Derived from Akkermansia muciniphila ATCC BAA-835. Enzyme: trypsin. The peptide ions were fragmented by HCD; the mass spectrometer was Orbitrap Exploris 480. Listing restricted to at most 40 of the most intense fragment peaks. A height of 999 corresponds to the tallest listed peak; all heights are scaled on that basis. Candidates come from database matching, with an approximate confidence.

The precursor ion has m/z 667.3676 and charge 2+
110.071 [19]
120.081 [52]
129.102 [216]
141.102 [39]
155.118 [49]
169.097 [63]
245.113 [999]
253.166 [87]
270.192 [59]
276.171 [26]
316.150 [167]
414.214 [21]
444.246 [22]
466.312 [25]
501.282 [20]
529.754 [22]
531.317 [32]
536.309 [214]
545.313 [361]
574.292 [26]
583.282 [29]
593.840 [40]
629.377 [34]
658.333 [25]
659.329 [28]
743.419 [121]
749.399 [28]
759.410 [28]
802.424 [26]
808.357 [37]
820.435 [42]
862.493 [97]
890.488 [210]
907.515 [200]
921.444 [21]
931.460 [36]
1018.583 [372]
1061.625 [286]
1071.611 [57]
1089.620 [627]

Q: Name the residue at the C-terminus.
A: It is glutamate (E).

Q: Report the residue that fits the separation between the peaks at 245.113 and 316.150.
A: Measured gap 71.037 versus residue mass 71.037: a match to alanine (A).

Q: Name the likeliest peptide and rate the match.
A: {"IRPVYNFKAPE": "firm, 99%"}

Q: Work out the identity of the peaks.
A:
245.113 → y2
316.150 → y3
444.246 → y4
270.192 → b2
466.312 → b4
629.377 → b5
743.419 → b6
890.488 → b7
1018.583 → b8
1089.620 → b9
545.313 → b9++
593.840 → b10++
574.292 → y5-NH3
253.166 → b2-NH3
501.282 → b8-NH3++
1071.611 → b9-H2O
536.309 → b9-H2O++
862.493 → a7
1061.625 → a9
141.102 → int. AP-CO
169.097 → int. AP
276.171 → int. FK
749.399 → int. PVYNFK
120.081 → Imm-F

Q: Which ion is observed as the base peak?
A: What appears at m/z 245.113 is y2, namely the last 2 residues (PE), charge 1+.

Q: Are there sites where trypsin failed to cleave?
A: 1 altogether: after K8.

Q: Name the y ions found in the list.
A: y2, y3 and y4.

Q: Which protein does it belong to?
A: 3'-phosphate/5'-hydroxy nucleic acid ligase (Amuc_0909, B2UQK6), residues 361 to 371.